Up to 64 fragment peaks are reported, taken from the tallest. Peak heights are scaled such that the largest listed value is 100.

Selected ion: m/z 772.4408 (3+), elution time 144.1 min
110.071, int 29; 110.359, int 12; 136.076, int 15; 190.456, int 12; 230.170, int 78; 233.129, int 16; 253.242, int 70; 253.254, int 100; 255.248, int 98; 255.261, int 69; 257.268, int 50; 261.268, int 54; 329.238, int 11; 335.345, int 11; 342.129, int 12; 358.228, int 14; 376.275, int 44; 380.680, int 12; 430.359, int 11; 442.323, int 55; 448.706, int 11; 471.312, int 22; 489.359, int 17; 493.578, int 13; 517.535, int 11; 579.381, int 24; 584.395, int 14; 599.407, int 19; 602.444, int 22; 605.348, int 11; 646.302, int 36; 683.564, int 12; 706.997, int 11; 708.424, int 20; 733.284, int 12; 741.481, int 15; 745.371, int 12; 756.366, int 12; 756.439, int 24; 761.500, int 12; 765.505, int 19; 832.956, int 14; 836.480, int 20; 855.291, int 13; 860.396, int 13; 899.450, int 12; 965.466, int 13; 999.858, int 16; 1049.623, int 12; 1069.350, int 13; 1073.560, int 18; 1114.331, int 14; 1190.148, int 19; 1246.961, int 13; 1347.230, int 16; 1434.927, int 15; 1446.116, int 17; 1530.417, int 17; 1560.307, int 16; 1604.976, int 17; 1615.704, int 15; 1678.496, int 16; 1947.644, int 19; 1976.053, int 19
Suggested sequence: [TMT6plex]-VLHEQPEDPYLYLIK[TMT6plex] [firm, 99%]
Formula: C104[13C]8H173N21[15N]2O29; Mass error: +1.2 ppm; Intensity explained: 24%; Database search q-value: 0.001; Residues the ladder does not order: P6-L11
Peak annotations:
- H immonium, 110.071
- Y immonium, 136.076
- tag ion, 230.170
- b1+, 329.238
- y1+, 376.275
- b2+, 442.323
- y2+, 489.359
- b3+, 579.381
- y3+, 602.444
- b4+, 708.424
- y4+, 765.505
- b5+, 836.480

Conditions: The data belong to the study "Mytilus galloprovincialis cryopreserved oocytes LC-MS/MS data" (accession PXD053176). Sample: Mytilus galloprovincialis. Recorded for this sample: material: oocytes; multiplexed conditions: seawater control, DMSO 1.5 M, ethylene glycol 1.5 M, each cryoprotectant with flash freezing or monitored slow freezing; fraction: 4. Peptides were generated by digestion with trypsin. Spectra were acquired on LTQ Orbitrap Elite.